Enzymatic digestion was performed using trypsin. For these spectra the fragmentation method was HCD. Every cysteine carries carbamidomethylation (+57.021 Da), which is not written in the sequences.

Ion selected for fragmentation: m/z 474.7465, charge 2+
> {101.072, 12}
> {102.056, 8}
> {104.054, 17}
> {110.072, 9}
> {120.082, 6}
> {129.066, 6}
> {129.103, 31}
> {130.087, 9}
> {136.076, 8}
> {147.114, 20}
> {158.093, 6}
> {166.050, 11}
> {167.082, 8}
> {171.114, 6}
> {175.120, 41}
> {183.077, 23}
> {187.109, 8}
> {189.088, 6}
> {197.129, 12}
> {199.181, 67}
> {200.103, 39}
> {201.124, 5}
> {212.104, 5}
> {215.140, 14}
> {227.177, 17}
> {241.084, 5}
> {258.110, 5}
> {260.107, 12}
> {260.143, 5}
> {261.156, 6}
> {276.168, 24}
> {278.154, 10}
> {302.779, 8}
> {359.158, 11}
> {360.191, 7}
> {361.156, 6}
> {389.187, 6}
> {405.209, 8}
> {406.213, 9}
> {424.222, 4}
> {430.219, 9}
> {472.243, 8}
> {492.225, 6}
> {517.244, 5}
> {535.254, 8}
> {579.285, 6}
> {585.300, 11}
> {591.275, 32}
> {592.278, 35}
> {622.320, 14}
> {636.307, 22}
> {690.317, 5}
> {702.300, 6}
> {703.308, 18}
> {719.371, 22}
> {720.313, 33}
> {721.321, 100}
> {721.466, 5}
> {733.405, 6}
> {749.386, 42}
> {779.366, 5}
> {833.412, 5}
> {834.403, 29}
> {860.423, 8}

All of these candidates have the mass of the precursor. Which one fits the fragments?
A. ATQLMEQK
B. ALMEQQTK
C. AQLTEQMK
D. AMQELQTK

Select C (AQLTEQMK). Matched b and y ions: 2 for A, 1 for B, 7 for C and 1 for D.

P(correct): 0.99
Explained peaks: immonium Q = 101.072, immonium E = 102.056, immonium M = 104.054, y1-H2O = 129.103, y1-NH3 = 130.087, y1 = 147.114, b2-NH3 = 183.077, b2 = 200.103, y2-H2O = 260.143, y2 = 278.154, int(TEQ) = 359.158, y3-NH3 = 389.187, y3 = 406.213, y7-H2O++ = 430.219, int(QLTE) = 472.243, y4-H2O = 517.244, y4 = 535.254, y5 = 636.307, y6 = 749.386, y7-NH3 = 860.423